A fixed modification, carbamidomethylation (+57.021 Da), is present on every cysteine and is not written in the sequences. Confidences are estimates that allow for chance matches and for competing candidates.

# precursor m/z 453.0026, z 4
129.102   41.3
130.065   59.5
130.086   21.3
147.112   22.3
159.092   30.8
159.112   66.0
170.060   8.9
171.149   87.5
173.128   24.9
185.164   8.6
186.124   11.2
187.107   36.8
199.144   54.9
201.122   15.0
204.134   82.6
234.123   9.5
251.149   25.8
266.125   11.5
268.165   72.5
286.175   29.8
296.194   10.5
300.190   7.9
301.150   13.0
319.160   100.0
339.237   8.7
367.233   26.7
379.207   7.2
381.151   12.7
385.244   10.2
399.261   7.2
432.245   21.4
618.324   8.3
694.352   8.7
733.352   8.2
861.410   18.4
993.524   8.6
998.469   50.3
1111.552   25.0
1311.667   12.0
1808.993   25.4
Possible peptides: {"VVSVLTVLHQDWLN[Deamidated]GK": "confident"}
PTMs: deamidation on N14
Formula: C83H133N21O24
Intensity explained: 83%
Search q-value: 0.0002
Neutral mass: 1807.981 Da
Stretches of unproven order: T6-V7
Labelled peaks:
y1-H2O	129.102
y1-NH3	130.086
y1	147.112
imm(W)	159.092
a2	171.149
int(TV-CO)	173.128
y2-H2O	186.124
y2-NH3	187.107
b2	199.144
int(TV)	201.122
y2	204.134
int(LH)	251.149
int(HQ)	266.125
b3-H2O	268.165
b3	286.175
int(SVL)	300.190
y5-NH3^2+	301.150
y3	319.160
b4-H2O	367.233
int(LHQ)	379.207
int(HQD)	381.151
b4	385.244
int(VSVL)	399.261
y4	432.245
y5	618.324
y6	733.352
y7	861.410
y8	998.469
y9	1111.552
y11	1311.667
p	1808.993

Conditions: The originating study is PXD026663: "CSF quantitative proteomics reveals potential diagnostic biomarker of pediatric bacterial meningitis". Derived from Homo sapiens. Protease used: trypsin. Instrument | Q Exactive. Processing: isotope clusters collapsed and converted to charge 1; other peaks left as measured.